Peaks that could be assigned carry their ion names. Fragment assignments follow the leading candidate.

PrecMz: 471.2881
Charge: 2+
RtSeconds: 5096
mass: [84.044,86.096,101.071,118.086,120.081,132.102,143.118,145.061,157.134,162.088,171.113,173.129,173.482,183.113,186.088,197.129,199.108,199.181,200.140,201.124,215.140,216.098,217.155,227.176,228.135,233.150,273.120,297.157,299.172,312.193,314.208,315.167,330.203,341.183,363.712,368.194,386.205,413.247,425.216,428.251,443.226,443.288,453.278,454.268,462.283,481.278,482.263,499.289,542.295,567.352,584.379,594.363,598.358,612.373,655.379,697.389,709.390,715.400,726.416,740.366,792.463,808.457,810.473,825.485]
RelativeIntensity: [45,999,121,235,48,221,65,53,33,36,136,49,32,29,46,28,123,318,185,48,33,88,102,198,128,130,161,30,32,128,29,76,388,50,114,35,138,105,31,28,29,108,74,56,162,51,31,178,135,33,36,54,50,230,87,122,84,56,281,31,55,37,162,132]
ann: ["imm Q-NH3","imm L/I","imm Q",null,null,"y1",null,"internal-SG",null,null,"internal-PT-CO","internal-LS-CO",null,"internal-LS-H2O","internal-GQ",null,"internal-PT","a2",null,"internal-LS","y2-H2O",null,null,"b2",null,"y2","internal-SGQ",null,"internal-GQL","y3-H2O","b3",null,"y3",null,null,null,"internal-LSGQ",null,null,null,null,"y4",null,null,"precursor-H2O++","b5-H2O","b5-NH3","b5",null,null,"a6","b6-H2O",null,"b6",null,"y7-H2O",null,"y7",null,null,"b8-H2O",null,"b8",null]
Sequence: LLSGQLPTI - firm
Formula: C43H76N10O13
Precursor mass error: +2.5 ppm
Cleavages seen: 6 of 8
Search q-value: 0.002
Source protein: TOX high mobility group box family member 2 (TOX2, Q96NM4)
Taxon: Homo sapiens
Stretches of unproven order: G4-Q5

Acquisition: Taxon: Homo sapiens. Conditions of this sample: run type: fraction series; strain: SK-N-MC expressing HLA-A*02:01; material: cells; health: Ewing sarcoma; treatment: interferon gamma; dose: 100 IU/mL; time: 24 h; extract: HLA class I peptides (bb7.2 immunoprecipitation); fraction: 4. Data were acquired on peptides that had not been treated with a protease. Spectra from Orbitrap Fusion, fragmentation method HCD.